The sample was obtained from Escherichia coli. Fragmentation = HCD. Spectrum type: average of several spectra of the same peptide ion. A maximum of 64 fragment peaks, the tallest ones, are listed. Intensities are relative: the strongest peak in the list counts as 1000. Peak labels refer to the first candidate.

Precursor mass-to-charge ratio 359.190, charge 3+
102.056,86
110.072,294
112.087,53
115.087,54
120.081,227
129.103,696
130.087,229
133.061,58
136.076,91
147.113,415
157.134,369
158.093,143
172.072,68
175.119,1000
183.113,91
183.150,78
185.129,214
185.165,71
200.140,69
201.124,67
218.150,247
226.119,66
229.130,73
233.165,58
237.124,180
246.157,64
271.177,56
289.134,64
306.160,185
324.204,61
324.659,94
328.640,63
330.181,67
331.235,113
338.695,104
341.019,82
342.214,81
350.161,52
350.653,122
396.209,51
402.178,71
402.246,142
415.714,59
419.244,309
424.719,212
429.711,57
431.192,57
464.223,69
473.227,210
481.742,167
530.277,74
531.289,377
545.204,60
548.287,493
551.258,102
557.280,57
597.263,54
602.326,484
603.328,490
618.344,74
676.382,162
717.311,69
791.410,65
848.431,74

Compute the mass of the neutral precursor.
Subtract 1.00728 from the m/z and multiply the result by 3: 1074.548 Da.

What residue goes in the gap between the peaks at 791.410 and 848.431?
The gap comes to 57.021. The residue that fits is glycine (G), residue mass 57.021.

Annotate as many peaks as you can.
y1 +R (175.119); y2 +M (306.160); y3 +I (419.244); y4 +E (548.287); y5 +K (676.382); y5^2 (338.695); y6 +D (791.410); y6^2 (396.209); y7 +G (848.431); y7^2 (424.719); y8^2 +N (481.742); y1-NH3 (158.093); y2-NH3 (289.134); y4-H2O (530.277); y5-NH3^2 (330.181); y7-H2O^2 (415.714); y8-NH3^2 (473.227); a2 (200.140); immonium E (102.056); immonium R-NH3 (112.087)

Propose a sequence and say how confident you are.
INGDKEIMR (confidence 0.99)

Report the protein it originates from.
Pyrimidine/purine nucleotide 5'-monophosphate nucleosidase (ppnN, P0ADR8), residues 416 to 424.

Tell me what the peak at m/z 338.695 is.
mz=338.695; ion=y5^2; description=the last 5 residues (KEIMR), charge 2+

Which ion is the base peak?
That peak, m/z 175.119, is y1: the last residue (R), charge 1+.

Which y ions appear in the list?
y1, y2, y3, y4, y5, y6, y7 and y8.